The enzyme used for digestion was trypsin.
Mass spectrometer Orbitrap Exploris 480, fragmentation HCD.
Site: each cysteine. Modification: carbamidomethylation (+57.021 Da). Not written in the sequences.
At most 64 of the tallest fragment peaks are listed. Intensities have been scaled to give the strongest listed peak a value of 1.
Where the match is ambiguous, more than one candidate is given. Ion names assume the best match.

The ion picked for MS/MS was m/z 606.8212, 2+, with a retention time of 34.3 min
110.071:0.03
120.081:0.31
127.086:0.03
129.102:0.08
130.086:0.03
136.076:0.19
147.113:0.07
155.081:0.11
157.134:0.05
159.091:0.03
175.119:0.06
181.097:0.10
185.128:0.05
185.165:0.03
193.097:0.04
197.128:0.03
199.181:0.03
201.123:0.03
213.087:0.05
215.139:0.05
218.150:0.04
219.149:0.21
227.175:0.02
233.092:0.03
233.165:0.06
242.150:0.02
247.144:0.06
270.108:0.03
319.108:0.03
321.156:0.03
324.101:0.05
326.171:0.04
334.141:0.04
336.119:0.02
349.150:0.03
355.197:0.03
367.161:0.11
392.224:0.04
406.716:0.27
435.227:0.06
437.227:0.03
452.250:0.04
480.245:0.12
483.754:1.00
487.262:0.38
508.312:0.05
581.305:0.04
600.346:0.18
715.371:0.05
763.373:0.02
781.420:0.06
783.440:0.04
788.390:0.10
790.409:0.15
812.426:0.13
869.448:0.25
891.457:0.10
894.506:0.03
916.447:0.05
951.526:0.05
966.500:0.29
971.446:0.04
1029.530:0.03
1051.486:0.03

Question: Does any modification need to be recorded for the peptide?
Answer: Nope.

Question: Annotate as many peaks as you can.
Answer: y1 +R at 175.12; y5 at 487.26; y6 +L at 600.35; y7 +D at 715.37; y8 +P at 812.43; y8²⁺ at 406.72; y9 +G at 869.45; y9²⁺ at 435.23; y10 +P at 966.50; y10²⁺ at 483.75; b2 +FV at 247.14; a2 at 219.15; int PG-CO at 127.09; int PG at 155.08; int VP at 197.13; int PD at 213.09; int GPD at 270.11; int PDL at 326.17; int PGPD at 367.16; int PGPDL at 480.25; immonium F at 120.08

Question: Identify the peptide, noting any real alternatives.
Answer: FVPGPDLPTGGR
Probability: 99%

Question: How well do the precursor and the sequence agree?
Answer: From the calculated m/z, 606.8222, an error of -1.7 ppm follows.

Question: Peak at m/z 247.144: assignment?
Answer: m/z: 247.144 | Ion: b2 | Description: the first 2 residues (FV), charge 1+

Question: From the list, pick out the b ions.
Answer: b2.

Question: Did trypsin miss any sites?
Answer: None.